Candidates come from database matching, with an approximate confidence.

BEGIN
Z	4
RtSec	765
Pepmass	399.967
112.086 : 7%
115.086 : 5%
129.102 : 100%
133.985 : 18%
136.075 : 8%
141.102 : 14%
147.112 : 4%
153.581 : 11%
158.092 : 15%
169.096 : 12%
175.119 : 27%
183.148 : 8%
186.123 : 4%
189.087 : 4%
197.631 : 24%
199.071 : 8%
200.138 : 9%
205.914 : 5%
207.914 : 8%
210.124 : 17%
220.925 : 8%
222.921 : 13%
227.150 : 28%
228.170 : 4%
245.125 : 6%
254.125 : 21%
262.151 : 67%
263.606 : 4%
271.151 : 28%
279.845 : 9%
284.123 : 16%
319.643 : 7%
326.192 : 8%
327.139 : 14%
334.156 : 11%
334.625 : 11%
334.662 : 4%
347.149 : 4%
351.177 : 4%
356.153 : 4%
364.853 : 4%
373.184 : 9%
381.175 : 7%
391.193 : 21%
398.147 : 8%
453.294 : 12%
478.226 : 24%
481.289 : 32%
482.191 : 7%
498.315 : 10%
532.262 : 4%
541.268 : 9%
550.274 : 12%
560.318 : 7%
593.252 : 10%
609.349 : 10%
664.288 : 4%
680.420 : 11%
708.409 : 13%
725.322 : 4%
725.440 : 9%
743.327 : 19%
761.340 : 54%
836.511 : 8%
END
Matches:
- NRPIQVKPADSESR 0.99
Mods: none
Formula: C66H113N23O23
Calculated mass: 1595.8380 Da
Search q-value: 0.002
Measured neutral mass: 1595.839 Da
Peptide ends: one end was not made by the enzyme
Fragment assignments: 112.09 [Imm-R-NH3], 141.10 [internal-PA-CO], 158.09 [y1-NH3], 169.10 [internal-PA], 175.12 [y1], 228.17 [internal-VK], 245.13 [y2-NH3], 254.13 [b2-NH3], 262.15 [y2], 271.15 [b2], 284.12 [internal-PAD], 351.18 [b3-NH3], 373.18 [y3-H2O], 381.18 [y7^2+], 391.19 [y3], 453.29 [a4], 478.23 [y4], 481.29 [b4], 550.27 [y10-NH3^2+], 560.32 [b10^2+], 593.25 [y5], 609.35 [b5], 664.29 [y6], 680.42 [a6], 708.41 [b6], 743.33 [y7-H2O], 761.34 [y7], 836.51 [b7]

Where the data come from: Biological source: Homo sapiens. Sample details: method: Orbitrap Fusion Lumos, label-free. Proteins were digested with trypsin. Method used for fragmentation: HCD.